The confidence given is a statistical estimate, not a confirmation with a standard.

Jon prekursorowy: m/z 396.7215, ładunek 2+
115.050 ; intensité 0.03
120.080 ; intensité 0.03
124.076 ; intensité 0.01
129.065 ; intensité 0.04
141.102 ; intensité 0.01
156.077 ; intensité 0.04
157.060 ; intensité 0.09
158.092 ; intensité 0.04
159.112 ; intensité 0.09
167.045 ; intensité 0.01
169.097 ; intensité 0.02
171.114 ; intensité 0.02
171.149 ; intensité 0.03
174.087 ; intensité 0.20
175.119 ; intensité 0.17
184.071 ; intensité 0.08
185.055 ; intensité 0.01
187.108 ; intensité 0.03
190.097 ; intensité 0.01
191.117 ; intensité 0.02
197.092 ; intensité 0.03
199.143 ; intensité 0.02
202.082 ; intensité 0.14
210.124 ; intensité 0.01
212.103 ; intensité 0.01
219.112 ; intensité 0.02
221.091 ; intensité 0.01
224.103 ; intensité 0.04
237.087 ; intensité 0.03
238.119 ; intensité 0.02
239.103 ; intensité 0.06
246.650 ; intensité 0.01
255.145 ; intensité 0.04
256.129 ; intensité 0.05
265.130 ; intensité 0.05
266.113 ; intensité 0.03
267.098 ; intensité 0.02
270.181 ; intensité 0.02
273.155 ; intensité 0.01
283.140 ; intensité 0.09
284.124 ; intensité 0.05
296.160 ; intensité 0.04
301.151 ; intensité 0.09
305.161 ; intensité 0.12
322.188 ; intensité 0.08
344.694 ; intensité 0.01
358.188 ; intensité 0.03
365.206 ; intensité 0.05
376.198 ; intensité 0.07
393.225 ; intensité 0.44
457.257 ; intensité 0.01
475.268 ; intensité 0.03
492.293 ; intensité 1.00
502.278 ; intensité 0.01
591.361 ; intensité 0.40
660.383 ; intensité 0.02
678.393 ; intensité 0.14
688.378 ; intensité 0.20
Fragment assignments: 175.119: y1 +R | 322.188: y2 +F | 393.225: y3 +A | 492.293: y4 +V | 246.650: y4++ | 591.361: y5 +V | 678.393: y6 +S | 202.082: b2 +NS | 301.151: b3 +V | 158.092: y1-NH3 | 305.161: y2-NH3 | 376.198: y3-NH3 | 475.268: y4-NH3 | 660.383: y6-H2O | 184.071: b2-H2O | 185.055: b2-NH3 | 283.140: b3-H2O | 284.124: b3-NH3 | 174.087: a2 | 273.155: a3 | 159.112: int SV-CO | 169.097: int SV-H2O | 171.114: int VA | 171.149: int VV-CO | 187.108: int SV | 191.117: int AF-CO | 199.143: int VV | 219.112: int AF | 270.181: int VVA | 120.080: immonium F
Proposed peptide: NSVVAFR
Confidence: 99%
Precursor error: -0.7 ppm | Explained intensity: 78% | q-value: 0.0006 | Precursor neutral mass: 791.428 Da

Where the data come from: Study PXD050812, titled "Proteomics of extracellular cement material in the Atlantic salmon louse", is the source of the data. The material is from Lepeophtheirus salmonis. The study characterises major vault protein paralogues in the salmon louse and their expression across tissues. A single gel band at about 100 kDa from cement of adult female lice was analysed by proteomics to identify the protein. Protease for the digest: trypsin. MS instrument: Orbitrap Eclipse | fragmentation: HCD.